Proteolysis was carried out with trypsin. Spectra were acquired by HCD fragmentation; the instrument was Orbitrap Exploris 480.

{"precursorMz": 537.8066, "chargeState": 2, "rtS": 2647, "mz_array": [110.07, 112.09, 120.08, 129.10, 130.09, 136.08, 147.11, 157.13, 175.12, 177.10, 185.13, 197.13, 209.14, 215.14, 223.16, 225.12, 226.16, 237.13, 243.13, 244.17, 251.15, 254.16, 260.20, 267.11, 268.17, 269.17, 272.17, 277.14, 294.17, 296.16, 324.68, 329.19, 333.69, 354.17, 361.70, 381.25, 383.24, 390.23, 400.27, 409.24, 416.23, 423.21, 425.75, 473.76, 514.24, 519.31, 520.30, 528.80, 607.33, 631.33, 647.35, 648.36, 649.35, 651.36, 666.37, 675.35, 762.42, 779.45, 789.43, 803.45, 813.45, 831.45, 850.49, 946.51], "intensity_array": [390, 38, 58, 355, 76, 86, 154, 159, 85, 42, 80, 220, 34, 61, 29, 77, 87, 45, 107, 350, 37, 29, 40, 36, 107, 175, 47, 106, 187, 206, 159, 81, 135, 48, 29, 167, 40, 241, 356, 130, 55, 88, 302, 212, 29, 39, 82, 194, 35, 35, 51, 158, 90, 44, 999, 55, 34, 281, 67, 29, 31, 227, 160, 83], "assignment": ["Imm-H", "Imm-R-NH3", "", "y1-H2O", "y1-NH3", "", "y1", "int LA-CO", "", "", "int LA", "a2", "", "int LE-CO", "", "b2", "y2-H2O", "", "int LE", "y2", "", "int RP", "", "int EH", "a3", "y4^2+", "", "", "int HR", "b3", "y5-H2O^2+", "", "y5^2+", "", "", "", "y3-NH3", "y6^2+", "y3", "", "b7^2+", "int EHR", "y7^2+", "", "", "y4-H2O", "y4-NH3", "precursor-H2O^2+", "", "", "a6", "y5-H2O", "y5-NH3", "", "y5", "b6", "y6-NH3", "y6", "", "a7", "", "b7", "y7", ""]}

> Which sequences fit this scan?
[-17.0265]-QLALEHRPK
Estimated probability: 99%
Alternative assignments: n/a

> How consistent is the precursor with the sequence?
Referenced to the computed m/z of 537.8064, the error is +0.4 ppm.

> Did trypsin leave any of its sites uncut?
Missed cleavages: none.